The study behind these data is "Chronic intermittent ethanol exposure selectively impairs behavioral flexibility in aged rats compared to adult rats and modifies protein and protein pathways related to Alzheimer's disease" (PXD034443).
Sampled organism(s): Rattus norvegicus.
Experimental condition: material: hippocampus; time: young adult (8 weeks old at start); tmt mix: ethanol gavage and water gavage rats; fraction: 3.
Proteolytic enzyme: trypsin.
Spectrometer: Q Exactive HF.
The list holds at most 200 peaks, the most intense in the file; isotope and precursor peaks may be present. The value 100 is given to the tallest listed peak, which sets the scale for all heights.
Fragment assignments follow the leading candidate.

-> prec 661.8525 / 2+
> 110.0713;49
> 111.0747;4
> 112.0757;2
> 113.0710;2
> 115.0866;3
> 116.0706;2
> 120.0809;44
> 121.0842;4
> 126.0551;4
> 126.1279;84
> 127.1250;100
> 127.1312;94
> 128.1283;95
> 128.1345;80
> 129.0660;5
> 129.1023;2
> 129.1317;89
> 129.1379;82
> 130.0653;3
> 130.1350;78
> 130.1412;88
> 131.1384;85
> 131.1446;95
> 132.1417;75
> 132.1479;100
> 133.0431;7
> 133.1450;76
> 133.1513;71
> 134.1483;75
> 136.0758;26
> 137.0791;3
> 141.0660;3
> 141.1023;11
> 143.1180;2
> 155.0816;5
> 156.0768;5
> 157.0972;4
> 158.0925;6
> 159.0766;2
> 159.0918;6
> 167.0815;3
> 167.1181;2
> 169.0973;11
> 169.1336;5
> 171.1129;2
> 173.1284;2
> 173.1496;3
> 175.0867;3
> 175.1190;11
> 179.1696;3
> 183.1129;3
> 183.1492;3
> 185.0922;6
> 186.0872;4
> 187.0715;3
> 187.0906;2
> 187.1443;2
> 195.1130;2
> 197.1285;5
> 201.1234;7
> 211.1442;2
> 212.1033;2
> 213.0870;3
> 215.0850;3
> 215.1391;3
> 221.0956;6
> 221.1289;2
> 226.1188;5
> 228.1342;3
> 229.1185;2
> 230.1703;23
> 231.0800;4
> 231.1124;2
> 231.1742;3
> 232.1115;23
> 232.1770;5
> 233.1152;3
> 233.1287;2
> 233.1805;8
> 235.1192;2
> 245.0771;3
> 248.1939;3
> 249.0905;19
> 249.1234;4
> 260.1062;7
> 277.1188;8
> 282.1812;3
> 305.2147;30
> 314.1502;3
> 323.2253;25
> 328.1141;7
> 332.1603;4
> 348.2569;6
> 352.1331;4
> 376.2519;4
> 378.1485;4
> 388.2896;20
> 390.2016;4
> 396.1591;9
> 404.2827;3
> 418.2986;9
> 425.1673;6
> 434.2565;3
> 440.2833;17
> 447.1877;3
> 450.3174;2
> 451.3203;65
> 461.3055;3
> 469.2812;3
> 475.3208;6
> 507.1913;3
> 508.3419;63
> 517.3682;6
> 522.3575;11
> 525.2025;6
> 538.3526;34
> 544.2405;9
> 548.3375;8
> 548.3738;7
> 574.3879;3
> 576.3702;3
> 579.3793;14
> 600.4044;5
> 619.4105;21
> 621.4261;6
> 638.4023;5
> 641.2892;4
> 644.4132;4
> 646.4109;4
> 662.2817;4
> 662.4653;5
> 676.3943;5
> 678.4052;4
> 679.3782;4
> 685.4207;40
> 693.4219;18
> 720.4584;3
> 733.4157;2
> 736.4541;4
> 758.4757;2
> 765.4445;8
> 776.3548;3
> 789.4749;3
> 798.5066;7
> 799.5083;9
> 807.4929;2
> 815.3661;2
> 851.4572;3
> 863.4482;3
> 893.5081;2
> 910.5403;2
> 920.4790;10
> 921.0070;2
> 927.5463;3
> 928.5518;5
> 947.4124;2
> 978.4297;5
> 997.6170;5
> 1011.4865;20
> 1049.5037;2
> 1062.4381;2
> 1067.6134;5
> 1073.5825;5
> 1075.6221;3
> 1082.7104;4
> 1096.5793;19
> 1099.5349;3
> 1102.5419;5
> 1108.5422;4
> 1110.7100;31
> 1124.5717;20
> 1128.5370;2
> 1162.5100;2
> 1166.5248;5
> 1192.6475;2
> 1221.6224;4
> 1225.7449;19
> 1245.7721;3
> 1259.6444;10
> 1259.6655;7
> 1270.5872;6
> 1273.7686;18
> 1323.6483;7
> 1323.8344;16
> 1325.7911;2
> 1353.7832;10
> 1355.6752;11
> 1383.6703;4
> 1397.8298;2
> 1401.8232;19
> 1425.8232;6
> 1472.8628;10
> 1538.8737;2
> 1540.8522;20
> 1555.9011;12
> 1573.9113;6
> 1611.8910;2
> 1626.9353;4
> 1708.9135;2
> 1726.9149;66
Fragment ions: 120.0809: immonium F, 121.0842: immonium F 13C, 126.1279: reporter ion, 127.1250: reporter ion, 127.1312: reporter ion, 128.1283: reporter ion, 128.1345: reporter ion, 129.1317: reporter ion, 129.1379: reporter ion, 130.1350: reporter ion, 130.1412: reporter ion, 131.1384: reporter ion, 131.1446: reporter ion, 132.1417: reporter ion, 132.1479: reporter ion, 133.1450: reporter ion, 133.1513: reporter ion, 134.1483: reporter ion, 185.0922: b2-CH4SO, 221.0956: a2, 231.0800: b2-H2O, 249.0905: b2, 305.2147: cleaved tag, 332.1603: b3-CH4SO, 378.1485: b3-H2O, 396.1591: b3, 451.3203: y1, 507.1913: b4-H2O, 525.2025: b4, 538.3526: y2, 685.4207: y3, 798.5066: y4, 927.5463: y5
Proposed peptide: M(ox)TFELFSK(tmtpro) (99%)
Elemental formula: C55[13C]7H96N10[15N]2O17S
Precursor error: -0.6 ppm
Explained intensity: 58%
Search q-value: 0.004
Protein: Glutathione S-transferase omega-1 (Gsto1, Q9Z339)
Position in protein: 115-122
Measured neutral mass: 1321.690 Da
Residues whose order the peaks leave open: M1-T2